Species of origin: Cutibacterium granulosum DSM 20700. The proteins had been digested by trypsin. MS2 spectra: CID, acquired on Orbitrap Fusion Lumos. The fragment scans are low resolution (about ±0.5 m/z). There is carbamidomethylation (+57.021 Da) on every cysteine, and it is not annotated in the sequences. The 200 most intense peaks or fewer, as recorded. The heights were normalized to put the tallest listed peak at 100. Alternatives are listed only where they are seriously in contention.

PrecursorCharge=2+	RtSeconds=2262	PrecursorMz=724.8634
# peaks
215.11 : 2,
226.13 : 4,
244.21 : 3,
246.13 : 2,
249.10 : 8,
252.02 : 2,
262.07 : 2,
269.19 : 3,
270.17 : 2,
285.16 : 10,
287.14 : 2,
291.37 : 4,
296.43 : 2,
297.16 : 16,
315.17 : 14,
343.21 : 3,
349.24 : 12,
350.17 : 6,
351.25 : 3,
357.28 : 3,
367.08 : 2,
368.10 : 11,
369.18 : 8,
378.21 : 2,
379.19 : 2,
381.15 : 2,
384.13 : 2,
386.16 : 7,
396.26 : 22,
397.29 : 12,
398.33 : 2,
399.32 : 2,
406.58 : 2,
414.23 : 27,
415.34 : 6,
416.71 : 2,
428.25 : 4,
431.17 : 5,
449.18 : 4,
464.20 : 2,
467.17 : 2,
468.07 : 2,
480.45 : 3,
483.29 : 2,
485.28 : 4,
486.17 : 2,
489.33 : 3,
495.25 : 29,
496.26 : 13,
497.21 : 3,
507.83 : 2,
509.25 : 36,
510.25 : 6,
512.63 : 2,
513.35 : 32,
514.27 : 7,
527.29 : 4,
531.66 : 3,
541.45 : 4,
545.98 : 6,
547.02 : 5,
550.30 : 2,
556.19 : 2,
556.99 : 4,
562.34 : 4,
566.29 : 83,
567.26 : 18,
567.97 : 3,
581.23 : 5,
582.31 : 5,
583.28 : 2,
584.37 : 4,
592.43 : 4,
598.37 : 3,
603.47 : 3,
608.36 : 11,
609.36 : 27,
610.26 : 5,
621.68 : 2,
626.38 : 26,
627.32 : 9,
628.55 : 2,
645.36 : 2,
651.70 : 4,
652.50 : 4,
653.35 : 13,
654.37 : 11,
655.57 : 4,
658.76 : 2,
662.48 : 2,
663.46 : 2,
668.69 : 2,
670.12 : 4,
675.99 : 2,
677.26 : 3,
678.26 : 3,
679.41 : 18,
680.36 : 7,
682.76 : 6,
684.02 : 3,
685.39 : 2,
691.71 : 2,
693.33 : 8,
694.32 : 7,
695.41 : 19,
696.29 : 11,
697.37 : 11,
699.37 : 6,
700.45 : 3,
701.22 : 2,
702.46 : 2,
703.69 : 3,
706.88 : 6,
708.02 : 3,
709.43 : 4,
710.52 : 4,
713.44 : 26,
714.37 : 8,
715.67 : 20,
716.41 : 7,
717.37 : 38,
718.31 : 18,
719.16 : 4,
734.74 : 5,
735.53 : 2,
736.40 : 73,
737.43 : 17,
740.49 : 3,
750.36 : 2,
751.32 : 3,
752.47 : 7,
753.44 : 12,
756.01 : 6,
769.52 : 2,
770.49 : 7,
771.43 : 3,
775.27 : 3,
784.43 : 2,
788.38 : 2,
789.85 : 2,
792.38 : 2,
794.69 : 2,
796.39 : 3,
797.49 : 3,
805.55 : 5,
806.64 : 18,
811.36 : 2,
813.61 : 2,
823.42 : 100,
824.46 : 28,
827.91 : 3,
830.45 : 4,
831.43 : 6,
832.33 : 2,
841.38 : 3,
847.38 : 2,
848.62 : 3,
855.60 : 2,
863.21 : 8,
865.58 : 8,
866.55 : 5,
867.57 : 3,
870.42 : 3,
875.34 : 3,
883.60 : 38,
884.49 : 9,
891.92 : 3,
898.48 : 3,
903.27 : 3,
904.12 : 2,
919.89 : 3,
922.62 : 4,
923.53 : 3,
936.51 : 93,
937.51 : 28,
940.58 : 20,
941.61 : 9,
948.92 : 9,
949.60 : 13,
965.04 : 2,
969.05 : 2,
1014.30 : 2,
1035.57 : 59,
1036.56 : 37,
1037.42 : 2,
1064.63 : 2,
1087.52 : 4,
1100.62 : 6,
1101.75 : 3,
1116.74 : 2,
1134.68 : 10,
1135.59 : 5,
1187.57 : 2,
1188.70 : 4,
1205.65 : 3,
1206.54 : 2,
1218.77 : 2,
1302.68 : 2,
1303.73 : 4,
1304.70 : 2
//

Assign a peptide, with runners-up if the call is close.
ENAVVISGIGCSSR
Assignment confidence: 0.99

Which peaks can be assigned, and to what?
349.24	y3+
509.25	y4+
566.29	y5+
679.41	y6+
736.40	y7+
823.42	y8+
936.51	y9+
1035.57	y10+
1134.68	y11+
1205.65	y12+
315.17	b3+
414.23	b4+
513.35	b5+
626.38	b6+
713.44	b7+
770.49	b8+
883.60	b9+
940.58	b10+
1100.62	b11+
1188.70	y12-NH3+
1302.68	y13-NH3+
226.13	b2-H2O+
297.16	b3-H2O+
396.26	b4-H2O+
495.25	b5-H2O+
608.36	b6-H2O+
609.36	b6-NH3+
695.41	b7-H2O+
752.47	b8-H2O+
753.44	b8-NH3+
865.58	b9-H2O+
287.14	a3+
485.28	a5+
598.37	a6+
415.34	b4+ isotope
510.25	y4+ isotope
514.27	b5+ isotope
567.26	y5+ isotope
610.26	b6-NH3+ isotope
627.32	b6+ isotope
680.36	y6+ isotope
696.29	b7-H2O+ isotope
714.37	b7+ isotope
737.43	y7+ isotope
771.43	b8+ isotope
824.46	y8+ isotope
884.49	b9+ isotope
937.51	y9+ isotope
941.61	b10+ isotope
1036.56	y10+ isotope
1101.75	b11+ isotope
1135.59	y11+ isotope
1206.54	y12+ isotope